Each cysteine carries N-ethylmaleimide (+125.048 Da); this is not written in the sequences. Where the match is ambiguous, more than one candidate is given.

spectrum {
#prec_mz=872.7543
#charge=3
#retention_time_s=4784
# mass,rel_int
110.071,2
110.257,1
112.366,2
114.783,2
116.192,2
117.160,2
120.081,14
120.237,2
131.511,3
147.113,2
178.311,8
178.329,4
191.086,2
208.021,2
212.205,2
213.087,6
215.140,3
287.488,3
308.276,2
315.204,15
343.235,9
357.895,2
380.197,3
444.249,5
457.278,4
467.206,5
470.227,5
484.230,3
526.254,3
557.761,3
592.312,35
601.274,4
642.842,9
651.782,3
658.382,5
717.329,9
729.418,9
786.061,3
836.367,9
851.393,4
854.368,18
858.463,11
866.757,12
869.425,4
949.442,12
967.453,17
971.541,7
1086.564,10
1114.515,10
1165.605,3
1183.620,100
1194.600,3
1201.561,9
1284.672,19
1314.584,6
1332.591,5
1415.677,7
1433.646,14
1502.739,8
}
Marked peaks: 1183.62 -> y11+; 592.31 -> y11++; 1284.67 -> y12+; 854.37 -> b8+; 967.45 -> b9+; 315.20 -> y3+; 120.08 -> Imm-F; 1433.65 -> b13+; 949.44 -> b9-H2O+; 866.76 -> precursor-H2O+++; 858.46 -> y8+; 1086.56 -> y10+; 1114.52 -> b10+; 836.37 -> b8-H2O+; 717.33 -> b13++; 642.84 -> y12++; 729.42 -> y7+; 1201.56 -> b11+; 1502.74 -> y14+; 971.54 -> y9+; 213.09 -> int PD; 1314.58 -> b12-H2O+; 1332.59 -> b12+; 444.25 -> y4+; 658.38 -> y6+; 601.27 -> b11++; 557.76 -> b10++; 380.20 -> b3+; 1165.61 -> y11-H2O+; 526.25 -> int PDIEA; 484.23 -> b9++; 215.14 -> a2+; 147.11 -> y1+; 110.07 -> Imm-H
Sequence: IEHASDNSIFSMTPDIEATIEPAK
Estimated confidence: 0.99
Mods: none | Formula: C113H178N28O41S | Monoisotopic mass: 2615.2425 Da | Intensity explained: 82% | Bonds covered: 15 of 23 | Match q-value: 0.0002 | Precursor neutral mass: 2615.241 Da

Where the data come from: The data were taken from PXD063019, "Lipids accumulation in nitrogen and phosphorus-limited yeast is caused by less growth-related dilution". Species listed for the study: Yarrowia lipolytica and Rhodotorula toruloides. Recorded for this sample: strain: IFO0880; material: cells; method: label-free data-dependent acquisition, Orbitrap Fusion Lumos. Digestion of the proteins employed trypsin. These are HCD spectra.